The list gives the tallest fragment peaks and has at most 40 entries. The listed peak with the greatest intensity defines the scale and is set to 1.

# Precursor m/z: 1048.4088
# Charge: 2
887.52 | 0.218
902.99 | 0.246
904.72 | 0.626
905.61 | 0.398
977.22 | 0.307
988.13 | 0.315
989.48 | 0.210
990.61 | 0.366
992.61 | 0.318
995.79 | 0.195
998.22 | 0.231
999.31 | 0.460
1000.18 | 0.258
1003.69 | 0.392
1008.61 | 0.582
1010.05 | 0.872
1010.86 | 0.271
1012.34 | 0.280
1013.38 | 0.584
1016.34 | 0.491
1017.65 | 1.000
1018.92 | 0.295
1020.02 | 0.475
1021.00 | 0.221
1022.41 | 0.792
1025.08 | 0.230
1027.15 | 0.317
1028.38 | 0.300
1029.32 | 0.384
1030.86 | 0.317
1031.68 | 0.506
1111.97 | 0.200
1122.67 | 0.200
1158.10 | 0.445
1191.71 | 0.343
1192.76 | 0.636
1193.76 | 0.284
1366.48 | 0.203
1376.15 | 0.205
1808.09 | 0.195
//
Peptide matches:
  ASEEEEDDDGDPDAAASTSGK (about even)
Fragment annotation: 887.52 b8-H2O | 904.72 y10 | 992.61 a9 | 1013.38 y20++ | 1191.71 y13 | 1192.76 b11 | 1193.76 b11 M+1

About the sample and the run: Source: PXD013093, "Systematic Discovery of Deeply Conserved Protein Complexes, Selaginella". The sample was sourced from Selaginella moellendorffii. Recorded for this sample: run type: fraction series; material: green tissue; extract: native protein extract, size exclusion chromatography; fraction: SEC fraction 06. The digestion used trypsin. Data were collected on Orbitrap Fusion Lumos. Fragment masses are of low resolution, good to about 0.5 m/z.